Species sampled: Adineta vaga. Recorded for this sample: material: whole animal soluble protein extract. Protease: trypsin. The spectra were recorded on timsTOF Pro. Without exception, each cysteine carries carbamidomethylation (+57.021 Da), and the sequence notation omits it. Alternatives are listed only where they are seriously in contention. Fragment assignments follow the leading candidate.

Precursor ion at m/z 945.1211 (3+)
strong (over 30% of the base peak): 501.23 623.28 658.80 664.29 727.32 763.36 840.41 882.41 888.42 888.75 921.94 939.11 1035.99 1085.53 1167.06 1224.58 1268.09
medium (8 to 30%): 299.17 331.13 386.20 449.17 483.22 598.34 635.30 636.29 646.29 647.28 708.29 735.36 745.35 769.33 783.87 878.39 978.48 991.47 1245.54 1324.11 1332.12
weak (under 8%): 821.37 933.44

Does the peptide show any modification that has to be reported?
Yes, it has deamidation on N5.

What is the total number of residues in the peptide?
The peptide has 25 residues.

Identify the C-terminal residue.
Arginine (R)

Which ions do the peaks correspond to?
769.33  y6
1245.54  y11
623.28  y11(2+)
658.80  y12(2+) +A
727.32  y13(2+) +H
783.87  y14(2+) +L
840.41  y15(2+) +L
921.94  y16(2+) +Y
978.48  y17(2+) +L
1035.99  y18(2+) +D
1085.53  y19(2+) +V
1167.06  y20(2+) +Y
1224.58  y21(2+) +N(deam)
1268.09  y22(2+) +S
1332.12  y23(2+) +Q
888.42  y23(3+)
299.17  b3 +GLQ
386.20  b4 +S
501.23  b5 +N(deam)
664.29  b6 +Y
763.36  b7 +V
878.39  b8 +D
991.47  b9 +L
483.22  b5-18
646.29  b6-18
745.35  b7-18
636.29  a6
735.36  a7
939.11  parent-18(3+)
331.13  internal-QSN(deam)
888.75  y23(3+) iso1

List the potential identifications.
GLQSN(deam)YVDLYLLHAPQGGHCAEAYR [firm]